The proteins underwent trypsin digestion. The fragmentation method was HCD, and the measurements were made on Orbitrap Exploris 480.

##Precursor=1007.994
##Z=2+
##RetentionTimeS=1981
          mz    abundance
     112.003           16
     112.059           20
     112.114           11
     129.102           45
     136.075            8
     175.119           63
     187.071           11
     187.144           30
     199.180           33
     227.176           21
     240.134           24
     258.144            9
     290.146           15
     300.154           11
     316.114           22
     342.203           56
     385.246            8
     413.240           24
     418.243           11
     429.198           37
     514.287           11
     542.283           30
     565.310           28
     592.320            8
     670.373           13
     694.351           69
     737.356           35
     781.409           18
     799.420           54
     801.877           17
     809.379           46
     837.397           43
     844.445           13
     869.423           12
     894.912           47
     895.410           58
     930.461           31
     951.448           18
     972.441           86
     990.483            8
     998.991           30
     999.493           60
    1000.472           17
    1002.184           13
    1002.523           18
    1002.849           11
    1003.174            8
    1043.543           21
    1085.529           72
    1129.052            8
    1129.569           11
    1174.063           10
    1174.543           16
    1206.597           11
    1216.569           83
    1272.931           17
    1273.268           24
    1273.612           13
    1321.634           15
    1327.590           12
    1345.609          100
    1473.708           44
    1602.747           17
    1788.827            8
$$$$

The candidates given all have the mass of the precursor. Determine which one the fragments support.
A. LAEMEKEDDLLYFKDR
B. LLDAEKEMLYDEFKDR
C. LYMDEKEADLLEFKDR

B.

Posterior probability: 99%
Fragment matches: immonium Y (136.08), y1 (175.12), internal-DA (187.07), a2 (199.18), b2 (227.18), internal-EK-H2O (240.13), internal-EK (258.14), y2 (290.15), internal-LDA (300.15), internal-DAE (316.11), b3 (342.20), a4 (385.25), b4 (413.24), y3 (418.24), internal-LDAE (429.20), a5 (514.29), b5 (542.28), y4 (565.31), b6 (670.37), y5 (694.35), y11++ (737.36), b7-H2O (781.41), b7 (799.42), y12++ (801.88), y6 (809.38), y13++ (837.40), y14++ (894.91), y14++ iso1 (895.41), b8 (930.46), y15++ (951.45), y7 (972.44), parent-H2O++ (998.99), parent-H2O++ iso1 (999.49), b9 (1043.54), y8 (1085.53), b10 (1206.60), y9 (1216.57), b11 (1321.63), y10-H2O (1327.59), y10 (1345.61), y11 (1473.71), y12 (1602.75), y14 (1788.83)